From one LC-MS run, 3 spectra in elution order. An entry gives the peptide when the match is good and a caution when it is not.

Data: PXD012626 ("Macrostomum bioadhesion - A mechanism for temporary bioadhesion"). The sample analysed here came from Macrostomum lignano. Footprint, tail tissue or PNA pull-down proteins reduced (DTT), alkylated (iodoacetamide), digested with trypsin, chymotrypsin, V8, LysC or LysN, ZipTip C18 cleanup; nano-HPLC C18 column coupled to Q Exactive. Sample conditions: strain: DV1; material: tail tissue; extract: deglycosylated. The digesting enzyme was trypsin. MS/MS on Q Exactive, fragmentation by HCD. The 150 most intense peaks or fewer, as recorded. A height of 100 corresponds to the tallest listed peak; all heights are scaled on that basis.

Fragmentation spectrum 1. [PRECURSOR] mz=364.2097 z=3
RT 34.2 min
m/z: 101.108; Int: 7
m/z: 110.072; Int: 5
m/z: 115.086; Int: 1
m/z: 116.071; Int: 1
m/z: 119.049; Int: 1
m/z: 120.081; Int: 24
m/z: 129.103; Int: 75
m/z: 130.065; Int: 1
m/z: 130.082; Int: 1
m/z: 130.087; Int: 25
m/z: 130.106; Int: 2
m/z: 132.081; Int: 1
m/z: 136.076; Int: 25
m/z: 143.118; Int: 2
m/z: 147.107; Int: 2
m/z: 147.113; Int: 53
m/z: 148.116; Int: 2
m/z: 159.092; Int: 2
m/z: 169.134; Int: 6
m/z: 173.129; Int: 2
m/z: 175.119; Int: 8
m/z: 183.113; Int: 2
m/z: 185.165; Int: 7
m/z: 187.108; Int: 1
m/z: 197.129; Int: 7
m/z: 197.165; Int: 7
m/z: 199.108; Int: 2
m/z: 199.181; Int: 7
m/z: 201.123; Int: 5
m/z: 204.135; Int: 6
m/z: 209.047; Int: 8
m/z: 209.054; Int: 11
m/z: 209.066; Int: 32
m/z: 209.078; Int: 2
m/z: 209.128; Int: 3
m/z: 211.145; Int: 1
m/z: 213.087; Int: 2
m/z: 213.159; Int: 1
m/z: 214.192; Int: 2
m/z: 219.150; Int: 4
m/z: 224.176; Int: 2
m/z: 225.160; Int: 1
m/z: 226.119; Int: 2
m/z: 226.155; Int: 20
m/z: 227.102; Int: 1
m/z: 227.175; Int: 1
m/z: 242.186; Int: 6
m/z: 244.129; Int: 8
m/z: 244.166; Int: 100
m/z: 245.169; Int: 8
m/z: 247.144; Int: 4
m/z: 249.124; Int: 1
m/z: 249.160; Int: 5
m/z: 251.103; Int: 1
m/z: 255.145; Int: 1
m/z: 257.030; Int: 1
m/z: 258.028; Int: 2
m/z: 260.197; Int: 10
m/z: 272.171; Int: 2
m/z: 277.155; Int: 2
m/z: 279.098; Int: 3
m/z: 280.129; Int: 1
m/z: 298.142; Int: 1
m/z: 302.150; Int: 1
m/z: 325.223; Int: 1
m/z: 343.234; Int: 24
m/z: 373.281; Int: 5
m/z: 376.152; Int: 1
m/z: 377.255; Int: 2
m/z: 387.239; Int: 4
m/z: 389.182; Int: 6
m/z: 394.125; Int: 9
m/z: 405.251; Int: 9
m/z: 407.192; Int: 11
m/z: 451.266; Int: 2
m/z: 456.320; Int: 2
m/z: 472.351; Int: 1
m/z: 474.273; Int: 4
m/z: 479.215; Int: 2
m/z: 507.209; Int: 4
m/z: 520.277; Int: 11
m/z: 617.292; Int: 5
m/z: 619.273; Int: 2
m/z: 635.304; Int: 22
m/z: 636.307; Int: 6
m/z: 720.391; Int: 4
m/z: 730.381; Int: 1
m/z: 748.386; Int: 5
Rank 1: DKYPDVLIK (very likely, 90%)
Theoretical neutral mass: 1089.6070 Da; Cleavages seen: 6 of 8; Order not fixed by the main ion series: D1-K2, P4-D5
Peak labels: 101.11 imm. K, 129.10 y_1-H2O, 130.09 y_1-NH3, 136.08 imm. Y, 147.11 y_1, 148.12 y_1 13C, 226.12 b_2-H2O, 227.10 b_2-NH3, 242.19 y_2-H2O, 244.13 b_2, 260.20 y_2, 373.28 y_3, 376.15 int YPD, 389.18 b_3-H2O, 407.19 b_3, 472.35 y_4, 619.27 b_5

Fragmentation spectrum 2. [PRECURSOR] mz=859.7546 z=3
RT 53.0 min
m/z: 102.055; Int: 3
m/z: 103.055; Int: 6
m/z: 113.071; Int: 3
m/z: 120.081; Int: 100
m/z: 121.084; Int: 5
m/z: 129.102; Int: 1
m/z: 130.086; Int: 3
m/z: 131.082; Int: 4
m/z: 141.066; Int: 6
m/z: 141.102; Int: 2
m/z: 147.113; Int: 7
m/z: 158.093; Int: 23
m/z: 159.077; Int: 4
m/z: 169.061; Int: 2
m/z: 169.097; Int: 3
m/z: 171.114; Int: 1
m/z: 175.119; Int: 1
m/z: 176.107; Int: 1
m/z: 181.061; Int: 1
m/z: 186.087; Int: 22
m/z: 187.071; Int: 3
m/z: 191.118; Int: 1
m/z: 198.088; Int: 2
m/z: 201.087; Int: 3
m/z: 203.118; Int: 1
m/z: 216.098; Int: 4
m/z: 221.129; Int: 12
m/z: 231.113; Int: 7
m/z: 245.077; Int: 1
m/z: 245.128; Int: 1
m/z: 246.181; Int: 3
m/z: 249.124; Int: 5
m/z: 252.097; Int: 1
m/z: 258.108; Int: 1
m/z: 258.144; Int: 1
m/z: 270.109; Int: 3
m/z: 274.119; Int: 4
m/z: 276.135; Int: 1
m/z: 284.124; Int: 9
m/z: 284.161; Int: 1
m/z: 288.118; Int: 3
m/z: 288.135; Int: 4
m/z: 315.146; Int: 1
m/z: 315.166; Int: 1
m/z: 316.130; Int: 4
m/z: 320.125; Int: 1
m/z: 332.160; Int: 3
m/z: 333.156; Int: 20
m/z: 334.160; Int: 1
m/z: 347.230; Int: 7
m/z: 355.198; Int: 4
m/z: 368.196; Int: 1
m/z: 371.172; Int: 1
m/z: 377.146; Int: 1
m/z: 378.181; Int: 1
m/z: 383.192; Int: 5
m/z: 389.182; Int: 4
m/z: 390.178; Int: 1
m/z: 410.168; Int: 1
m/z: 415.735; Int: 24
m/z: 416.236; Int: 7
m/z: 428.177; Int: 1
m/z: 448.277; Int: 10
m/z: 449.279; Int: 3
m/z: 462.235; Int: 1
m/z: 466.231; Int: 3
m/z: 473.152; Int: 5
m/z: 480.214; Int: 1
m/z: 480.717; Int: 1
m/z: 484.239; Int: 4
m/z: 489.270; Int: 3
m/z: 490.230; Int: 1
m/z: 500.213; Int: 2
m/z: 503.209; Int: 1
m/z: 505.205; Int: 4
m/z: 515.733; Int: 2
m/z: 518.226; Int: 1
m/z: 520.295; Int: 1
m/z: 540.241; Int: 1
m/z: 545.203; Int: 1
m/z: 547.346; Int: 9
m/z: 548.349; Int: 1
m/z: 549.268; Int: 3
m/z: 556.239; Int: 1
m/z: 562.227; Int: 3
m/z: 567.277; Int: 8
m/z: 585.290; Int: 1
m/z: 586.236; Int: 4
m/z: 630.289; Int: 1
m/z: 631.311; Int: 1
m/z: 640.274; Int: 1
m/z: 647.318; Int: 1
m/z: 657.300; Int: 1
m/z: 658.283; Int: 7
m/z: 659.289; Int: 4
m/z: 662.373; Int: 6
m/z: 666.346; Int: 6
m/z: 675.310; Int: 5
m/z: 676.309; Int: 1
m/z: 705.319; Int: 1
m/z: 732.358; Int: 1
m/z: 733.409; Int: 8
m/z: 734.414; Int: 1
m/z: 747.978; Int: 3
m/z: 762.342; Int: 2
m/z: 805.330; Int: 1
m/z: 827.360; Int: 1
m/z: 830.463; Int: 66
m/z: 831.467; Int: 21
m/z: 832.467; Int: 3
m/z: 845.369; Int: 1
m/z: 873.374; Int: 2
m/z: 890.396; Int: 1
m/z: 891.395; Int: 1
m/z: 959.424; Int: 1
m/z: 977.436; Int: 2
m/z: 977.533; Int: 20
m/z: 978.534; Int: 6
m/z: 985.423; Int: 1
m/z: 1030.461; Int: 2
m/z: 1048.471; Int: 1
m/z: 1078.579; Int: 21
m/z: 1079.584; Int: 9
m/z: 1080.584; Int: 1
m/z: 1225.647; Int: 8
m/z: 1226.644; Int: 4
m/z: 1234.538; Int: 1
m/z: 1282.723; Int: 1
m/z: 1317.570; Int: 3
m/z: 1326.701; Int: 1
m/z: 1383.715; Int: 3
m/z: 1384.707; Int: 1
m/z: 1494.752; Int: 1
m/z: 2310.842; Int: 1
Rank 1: none found

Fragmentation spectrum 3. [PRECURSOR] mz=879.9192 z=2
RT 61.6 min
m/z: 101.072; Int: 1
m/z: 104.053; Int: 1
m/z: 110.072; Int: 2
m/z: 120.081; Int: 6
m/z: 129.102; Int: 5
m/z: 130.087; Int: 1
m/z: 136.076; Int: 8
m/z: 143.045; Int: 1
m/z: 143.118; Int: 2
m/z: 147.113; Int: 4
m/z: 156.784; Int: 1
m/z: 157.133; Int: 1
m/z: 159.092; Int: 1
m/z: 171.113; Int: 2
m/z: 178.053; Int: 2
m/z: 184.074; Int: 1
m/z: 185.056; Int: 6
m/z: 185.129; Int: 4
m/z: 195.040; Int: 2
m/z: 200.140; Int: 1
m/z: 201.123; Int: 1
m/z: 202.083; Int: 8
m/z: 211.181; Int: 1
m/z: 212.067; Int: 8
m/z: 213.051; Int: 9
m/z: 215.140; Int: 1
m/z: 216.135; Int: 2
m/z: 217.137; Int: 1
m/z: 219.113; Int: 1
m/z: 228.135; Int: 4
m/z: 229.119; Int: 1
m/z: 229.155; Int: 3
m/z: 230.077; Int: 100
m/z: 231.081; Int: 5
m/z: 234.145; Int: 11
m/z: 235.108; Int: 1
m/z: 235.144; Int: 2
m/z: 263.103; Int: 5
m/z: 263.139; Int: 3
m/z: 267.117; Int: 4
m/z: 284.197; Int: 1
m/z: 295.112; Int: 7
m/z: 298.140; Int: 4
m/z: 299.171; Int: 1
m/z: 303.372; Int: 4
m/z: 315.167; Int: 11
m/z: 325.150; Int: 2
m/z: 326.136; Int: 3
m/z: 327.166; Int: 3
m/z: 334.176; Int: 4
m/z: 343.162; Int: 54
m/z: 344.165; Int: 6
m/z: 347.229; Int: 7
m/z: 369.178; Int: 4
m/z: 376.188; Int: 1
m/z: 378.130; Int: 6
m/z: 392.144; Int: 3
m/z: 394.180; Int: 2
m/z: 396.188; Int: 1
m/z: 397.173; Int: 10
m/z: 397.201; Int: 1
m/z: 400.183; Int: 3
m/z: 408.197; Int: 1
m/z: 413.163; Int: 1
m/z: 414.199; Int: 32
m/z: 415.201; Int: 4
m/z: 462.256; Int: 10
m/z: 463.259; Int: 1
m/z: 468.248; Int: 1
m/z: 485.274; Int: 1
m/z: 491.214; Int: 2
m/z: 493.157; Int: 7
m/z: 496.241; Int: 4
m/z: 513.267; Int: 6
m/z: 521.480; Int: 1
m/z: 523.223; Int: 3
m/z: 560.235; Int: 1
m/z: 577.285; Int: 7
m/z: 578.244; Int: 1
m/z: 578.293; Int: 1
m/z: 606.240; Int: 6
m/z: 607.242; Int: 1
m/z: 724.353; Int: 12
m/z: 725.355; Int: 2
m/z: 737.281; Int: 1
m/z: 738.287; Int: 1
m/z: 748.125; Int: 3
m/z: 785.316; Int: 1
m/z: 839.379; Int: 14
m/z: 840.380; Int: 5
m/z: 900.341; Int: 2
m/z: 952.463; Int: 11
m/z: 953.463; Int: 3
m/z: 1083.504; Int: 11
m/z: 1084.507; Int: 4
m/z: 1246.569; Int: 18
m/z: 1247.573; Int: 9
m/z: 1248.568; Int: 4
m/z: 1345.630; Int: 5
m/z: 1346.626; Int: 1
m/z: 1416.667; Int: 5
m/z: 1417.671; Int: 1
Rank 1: no peptide assigned